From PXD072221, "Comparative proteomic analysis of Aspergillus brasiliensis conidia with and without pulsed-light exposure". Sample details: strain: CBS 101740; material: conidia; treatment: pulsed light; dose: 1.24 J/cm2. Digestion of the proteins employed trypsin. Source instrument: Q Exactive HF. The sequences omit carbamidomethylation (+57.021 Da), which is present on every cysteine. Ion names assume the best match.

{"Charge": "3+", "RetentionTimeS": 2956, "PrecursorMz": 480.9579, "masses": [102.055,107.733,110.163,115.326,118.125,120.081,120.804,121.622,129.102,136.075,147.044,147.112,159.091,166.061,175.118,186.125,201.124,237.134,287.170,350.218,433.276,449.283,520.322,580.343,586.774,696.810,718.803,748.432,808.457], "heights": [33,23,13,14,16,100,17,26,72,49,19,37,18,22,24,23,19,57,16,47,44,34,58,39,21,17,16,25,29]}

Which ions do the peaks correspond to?
147.112 [y1 +K], 433.276 [y4 +TGK], 580.343 [y5 +F], 808.457 [y7 +DI], 237.134 [b2 +VH], 350.218 [b3 +I], 449.283 [b4 +V], 520.322 [b5 +A], 748.432 [b7 +ID], 129.102 [y1-H2O], 186.125 [int. GK], 287.170 [int. TGK], 120.081 [immonium F]

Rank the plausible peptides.
VHIVAIDIFTGKK (99%)

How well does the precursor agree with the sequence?
The theoretical value, m/z 480.9573, yields a relative error of +1.3 ppm.